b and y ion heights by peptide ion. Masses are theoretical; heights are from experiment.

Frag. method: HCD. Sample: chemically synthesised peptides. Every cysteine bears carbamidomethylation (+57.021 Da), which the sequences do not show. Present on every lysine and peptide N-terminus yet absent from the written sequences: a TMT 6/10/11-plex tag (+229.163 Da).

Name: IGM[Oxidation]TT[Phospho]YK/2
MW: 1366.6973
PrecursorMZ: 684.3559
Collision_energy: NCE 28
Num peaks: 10
343.2543 450 b1
376.2757 390 y1
400.2757 110 b2
539.3391 999 y2
547.3112 90 b3
648.3588 100 b4
720.3531 40 y3
821.4008 30 y4
829.3728 70 b5
1025.4576 40 y6

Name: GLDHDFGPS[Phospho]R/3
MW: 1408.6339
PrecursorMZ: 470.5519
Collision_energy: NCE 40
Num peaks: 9
175.1190 210 y1
287.1917 70 b1
326.6844 240 b4²⁺
384.1979 420 b5²⁺
400.2757 100 b2
486.2429 20 b7²⁺
515.3027 999 b3
652.3616 20 b4
767.3885 20 b5

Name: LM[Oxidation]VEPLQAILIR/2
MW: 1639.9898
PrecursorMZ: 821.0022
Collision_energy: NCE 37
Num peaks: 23
175.1190 689 y1
288.2030 80 y2
343.2543 849 b1
401.2871 110 y3
462.3055 20 y8²⁺
490.2897 210 b2
514.3712 60 y4
585.4083 100 y5
589.3581 120 b3
713.4669 70 y6
718.4007 440 b4
815.4534 10 b5
826.5509 40 y7
923.6036 999 y8
928.5375 130 b6
1052.6462 320 y9
1056.5961 50 b7
1127.6332 130 b8
1151.7147 310 y10
1240.7173 50 b9
1298.7501 60 y11
1353.8013 30 b10
1466.8854 20 b11

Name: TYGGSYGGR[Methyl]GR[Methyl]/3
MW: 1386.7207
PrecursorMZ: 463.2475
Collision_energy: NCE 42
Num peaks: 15
189.1346 809 y1
237.1508 70 y4²⁺
246.1561 440 y2
265.6615 130 y5²⁺
331.2179 679 b1
347.1932 130 y6²⁺
390.7092 90 y7²⁺
419.2199 130 y8²⁺
447.7307 340 y9²⁺
494.2812 410 b2
529.2623 500 y10²⁺
551.3027 480 b3
608.3242 999 b4
695.3562 619 b5
894.4540 60 y9